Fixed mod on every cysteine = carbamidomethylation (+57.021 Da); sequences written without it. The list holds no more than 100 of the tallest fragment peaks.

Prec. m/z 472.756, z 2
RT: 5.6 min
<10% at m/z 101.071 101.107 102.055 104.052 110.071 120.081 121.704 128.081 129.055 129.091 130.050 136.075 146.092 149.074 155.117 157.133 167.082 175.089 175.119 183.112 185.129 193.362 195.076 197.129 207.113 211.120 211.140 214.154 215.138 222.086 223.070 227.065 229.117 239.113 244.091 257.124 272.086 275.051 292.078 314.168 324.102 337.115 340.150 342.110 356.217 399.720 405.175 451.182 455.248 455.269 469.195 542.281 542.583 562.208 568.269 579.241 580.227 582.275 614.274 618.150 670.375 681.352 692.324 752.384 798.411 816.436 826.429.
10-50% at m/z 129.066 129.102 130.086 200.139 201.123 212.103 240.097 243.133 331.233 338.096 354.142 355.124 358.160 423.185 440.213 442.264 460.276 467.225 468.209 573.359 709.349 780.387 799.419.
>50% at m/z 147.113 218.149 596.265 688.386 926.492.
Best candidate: QQDLEIAK
Estimated probability: 0.99
Chemical formula: C40H69N11O15
Share of listed intensity explained: 69%
Neutral mass: 943.497 Da
Explained peaks:
a_1 101.071
imm K 101.107
imm E 102.055
y_1-H2O 129.102
y_1-NH3 130.086
y_1 147.113
int. IA-CO 157.133
int. IA 185.129
y_2-H2O 200.139
y_2-NH3 201.123
int. LE-CO 215.138
y_2 218.149
int. DL 229.117
b_2-H2O 239.113
b_2-NH3 240.097
int. LE 243.133
int. QD 244.091
b_2 257.124
int. EIA 314.168
y_3 331.233
int. DLE-H2O 340.150
b_3-H2O 354.142
b_3-NH3 355.124
int. LEI 356.217
int. DLE 358.160
y_7-H2O++ 399.720
y_4-H2O 442.264
y_4 460.276
b_4-H2O 467.225
b_4-NH3 468.209
y_5 573.359
b_5-H2O 596.265
b_5 614.274
y_6-H2O 670.375
y_6 688.386
b_6-H2O 709.349
b_7-H2O 780.387
y_7-NH3 799.419

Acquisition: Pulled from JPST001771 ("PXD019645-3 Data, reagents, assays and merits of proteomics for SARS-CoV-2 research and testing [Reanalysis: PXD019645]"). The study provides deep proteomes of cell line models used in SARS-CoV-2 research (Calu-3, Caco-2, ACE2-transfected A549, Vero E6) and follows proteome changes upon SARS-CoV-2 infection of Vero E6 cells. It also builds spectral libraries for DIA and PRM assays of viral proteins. Recorded for this sample: material: cells. Protease used: trypsin. Mass spectrometer: Orbitrap Fusion Lumos.